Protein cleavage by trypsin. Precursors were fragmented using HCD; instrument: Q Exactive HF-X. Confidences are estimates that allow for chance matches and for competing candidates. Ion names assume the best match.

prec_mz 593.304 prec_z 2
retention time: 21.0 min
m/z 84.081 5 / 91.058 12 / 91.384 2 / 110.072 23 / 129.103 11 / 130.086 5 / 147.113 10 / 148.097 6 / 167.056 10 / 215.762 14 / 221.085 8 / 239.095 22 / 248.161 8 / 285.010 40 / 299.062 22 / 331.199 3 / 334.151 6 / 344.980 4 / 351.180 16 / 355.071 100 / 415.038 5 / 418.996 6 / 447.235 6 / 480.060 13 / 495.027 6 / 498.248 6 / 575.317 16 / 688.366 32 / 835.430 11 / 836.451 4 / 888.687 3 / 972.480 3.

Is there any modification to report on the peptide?
Negative.

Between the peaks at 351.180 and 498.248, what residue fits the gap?
gap=147.068; residue=phenylalanine (F); residue mass=147.068

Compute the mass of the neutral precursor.
Taking the proton mass 1.00728 off the m/z and then multiplying by 2 gives 1184.593 Da.

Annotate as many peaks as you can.
y1 +K (147.113), y2 +T (248.161), y6 (688.366), y7 +F (835.430), y8 +H (972.480), b3 +VNH (351.180), b4 +F (498.248), y1-H2O (129.103), y1-NH3 (130.086), b3-NH3 (334.151), K-NH3 immonium (84.081), H immonium (110.072)

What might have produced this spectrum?
VNHFPNTQTK - secure, 99%

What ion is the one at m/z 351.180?
What appears at m/z 351.180 is b3, namely the first 3 residues (VNH), charge 1+.

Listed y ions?
y1, y2, y6, y7 and y8.

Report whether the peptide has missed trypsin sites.
Missed sites: 0.

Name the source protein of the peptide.
Uncharacterized protein (PF3D7_1036900, A0A143ZYL5), residues 182 to 191.